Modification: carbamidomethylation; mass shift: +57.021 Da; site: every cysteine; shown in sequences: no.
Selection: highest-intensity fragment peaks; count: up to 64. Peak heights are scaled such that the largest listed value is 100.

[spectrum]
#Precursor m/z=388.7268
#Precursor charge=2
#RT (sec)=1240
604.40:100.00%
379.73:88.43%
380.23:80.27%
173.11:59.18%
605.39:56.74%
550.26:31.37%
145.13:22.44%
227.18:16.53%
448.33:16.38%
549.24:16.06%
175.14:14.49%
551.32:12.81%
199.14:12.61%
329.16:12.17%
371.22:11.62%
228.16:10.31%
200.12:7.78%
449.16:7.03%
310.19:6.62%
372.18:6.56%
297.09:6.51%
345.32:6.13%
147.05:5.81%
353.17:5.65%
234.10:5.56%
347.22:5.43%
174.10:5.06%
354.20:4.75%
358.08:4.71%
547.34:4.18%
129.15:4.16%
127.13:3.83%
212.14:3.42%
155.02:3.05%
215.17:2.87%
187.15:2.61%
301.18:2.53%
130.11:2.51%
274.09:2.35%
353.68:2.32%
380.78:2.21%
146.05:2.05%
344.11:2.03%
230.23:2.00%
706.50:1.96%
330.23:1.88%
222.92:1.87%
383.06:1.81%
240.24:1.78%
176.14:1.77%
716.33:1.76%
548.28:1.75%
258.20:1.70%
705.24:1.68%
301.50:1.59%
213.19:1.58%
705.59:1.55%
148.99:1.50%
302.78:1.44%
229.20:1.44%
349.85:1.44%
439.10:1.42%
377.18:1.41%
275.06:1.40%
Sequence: ATGVTLSK
Confidence in the match: 99%
Modifications: none
Protein: sphingolipid C(9)-methyltransferase (AB1Y20_010537, A0AB34IQ06)
Precursor neutral mass: 775.439 Da
Order not fixed by the main ion series: none
Marked peaks: 129.15: y1-H2O, 145.13: a2, 147.05: y1, 155.02: b2-H2O, 173.11: b2, 212.14: b3-H2O, 234.10: y2, 301.18: a4, 329.16: b4, 347.22: y3, 353.17: y7++, 379.73: precursor-H2O++, 448.33: y4, 547.34: y5, 548.28: y5 iso1, 604.40: y6

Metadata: Sample organism: Prymnesium parvum. Experimental condition: strain: 12B1; material: lyophilized cell pellet; extract: tryptic peptides (urea/SDS lysate). Digestion: trypsin. Setup: Orbitrap Fusion, CID. Expect fragment mass errors of up to 0.5 m/z.